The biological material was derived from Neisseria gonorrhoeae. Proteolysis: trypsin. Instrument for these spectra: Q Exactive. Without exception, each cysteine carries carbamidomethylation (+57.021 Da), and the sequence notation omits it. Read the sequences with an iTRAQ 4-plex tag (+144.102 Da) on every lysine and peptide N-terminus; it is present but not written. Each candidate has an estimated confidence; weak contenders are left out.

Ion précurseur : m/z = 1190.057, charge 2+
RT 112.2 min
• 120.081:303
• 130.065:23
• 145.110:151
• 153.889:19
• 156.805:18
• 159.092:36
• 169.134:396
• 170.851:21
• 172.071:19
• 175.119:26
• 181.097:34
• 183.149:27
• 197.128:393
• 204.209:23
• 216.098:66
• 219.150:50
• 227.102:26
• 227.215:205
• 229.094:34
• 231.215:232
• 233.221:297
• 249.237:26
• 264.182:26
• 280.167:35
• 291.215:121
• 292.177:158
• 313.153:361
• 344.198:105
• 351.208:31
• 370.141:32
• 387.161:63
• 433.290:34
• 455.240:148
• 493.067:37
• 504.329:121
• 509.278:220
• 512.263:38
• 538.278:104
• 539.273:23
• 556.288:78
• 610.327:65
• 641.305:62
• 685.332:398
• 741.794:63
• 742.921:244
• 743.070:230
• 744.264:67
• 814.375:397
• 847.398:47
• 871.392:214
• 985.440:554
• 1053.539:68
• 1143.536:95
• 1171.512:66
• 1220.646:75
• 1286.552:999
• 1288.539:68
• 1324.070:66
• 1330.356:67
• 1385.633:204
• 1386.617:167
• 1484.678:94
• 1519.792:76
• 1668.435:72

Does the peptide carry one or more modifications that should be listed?
No modifications to list.

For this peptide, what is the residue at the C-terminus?
That is phenylalanine (F).

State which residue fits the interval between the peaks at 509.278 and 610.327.
With a residue mass of 101.048, threonine (T) matches the gap of 101.049.

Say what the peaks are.
- y2, 313.153
- y4, 509.278
- y5, 610.327
- b1, 292.177
- b2, 455.240
- b3, 556.288
- b4, 685.332
- b5, 814.375
- b6, 871.392
- b7, 985.440
- b8, 1171.512
- b9, 1286.552
- b10, 1385.633
- b11, 1484.678
- b3-H2O, 538.278
- a1, 264.182
- int. PV-CO, 169.134
- int. GN, 172.071
- int. PV, 197.128
- int. NT, 216.098
- int. NN, 229.094
- int. PVF, 344.198
- int. GNNT, 387.161
- Imm-F, 120.081
- Imm-W, 159.092
- whole tag, 145.110

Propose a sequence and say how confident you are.
FYTEEGNWDVVGNNTPVFF, 99%

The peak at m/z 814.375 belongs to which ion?
m/z 814.375 is due to b5, that is, the first 5 residues (FYTEE), charge 1+.

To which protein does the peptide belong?
catalase (katA_3, A0A379B1R7), residues 21 to 39 (shared; other genes: 1).